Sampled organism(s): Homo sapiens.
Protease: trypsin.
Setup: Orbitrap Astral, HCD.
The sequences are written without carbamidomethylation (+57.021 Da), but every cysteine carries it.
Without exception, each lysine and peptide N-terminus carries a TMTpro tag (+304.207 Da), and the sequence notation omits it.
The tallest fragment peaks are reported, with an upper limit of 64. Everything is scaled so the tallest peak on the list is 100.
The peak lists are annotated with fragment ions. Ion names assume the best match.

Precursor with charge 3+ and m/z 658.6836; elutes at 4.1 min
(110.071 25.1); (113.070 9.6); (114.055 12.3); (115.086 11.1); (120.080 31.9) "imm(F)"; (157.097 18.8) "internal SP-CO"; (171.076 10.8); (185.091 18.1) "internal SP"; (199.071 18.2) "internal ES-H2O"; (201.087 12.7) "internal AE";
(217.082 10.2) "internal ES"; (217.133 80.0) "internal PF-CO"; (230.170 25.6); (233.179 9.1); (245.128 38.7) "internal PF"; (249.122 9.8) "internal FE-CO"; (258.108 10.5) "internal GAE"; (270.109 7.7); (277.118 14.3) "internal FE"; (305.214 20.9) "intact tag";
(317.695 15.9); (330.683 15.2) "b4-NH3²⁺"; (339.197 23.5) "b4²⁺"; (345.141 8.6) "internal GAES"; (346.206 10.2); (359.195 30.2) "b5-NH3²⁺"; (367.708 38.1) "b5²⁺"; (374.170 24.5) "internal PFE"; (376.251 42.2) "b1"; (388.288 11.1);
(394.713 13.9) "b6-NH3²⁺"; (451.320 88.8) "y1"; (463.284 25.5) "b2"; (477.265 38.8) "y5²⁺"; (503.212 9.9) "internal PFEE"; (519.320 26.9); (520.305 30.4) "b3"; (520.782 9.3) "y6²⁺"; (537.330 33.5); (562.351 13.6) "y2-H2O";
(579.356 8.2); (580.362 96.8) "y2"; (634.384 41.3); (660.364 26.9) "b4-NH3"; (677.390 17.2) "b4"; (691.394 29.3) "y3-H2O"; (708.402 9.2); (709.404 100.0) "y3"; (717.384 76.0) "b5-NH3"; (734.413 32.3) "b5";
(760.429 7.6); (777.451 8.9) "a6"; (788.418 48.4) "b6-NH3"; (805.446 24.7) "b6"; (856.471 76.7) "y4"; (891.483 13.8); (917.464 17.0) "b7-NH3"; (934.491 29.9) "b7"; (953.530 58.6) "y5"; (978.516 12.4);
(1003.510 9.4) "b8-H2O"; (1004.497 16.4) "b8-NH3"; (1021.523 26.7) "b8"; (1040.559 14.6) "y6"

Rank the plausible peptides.
ASGR(+0.98)GAESPFEEK
Conf.: 90%

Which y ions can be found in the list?
y1, y2, y3, y4, y5 and y6.